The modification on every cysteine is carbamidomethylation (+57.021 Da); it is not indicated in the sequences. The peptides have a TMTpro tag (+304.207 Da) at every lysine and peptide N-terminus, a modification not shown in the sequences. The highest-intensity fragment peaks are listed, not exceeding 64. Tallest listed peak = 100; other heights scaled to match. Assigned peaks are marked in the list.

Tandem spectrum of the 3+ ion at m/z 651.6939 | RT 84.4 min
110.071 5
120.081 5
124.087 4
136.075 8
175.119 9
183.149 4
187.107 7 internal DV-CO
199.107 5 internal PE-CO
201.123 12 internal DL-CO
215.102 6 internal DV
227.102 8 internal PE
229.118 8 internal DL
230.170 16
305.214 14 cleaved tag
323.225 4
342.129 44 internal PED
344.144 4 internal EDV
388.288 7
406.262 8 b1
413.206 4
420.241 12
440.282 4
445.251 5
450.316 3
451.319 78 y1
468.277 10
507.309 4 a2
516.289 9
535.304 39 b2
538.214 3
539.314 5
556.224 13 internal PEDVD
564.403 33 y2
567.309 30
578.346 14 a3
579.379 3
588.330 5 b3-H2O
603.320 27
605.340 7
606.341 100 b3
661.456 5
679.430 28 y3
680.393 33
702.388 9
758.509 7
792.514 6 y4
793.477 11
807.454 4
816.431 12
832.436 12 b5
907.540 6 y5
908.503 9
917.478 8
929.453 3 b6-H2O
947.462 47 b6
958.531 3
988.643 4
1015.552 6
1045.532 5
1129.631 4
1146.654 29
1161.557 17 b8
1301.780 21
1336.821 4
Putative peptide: TEAPEDVDLDLK (0.99)
Monoisotopic mass: 1952.0599 Da
Mass error: -0.0 ppm
Explained intensity: 59%
Protein match: LIM domain and actin-binding protein 1 (Lima1, Q9ERG0)
Protein positions: 563-574
Species: Mus musculus
Stretches of unproven order: P4-E5

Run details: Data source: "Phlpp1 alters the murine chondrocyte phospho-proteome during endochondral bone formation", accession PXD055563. The sample is from Mus musculus. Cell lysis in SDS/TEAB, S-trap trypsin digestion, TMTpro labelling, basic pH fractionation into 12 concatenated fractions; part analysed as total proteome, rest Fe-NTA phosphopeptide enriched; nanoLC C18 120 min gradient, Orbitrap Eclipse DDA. Recorded for this sample: material: chondrocytes; extract: total protein (unenriched); fraction: 01. Protease: trypsin.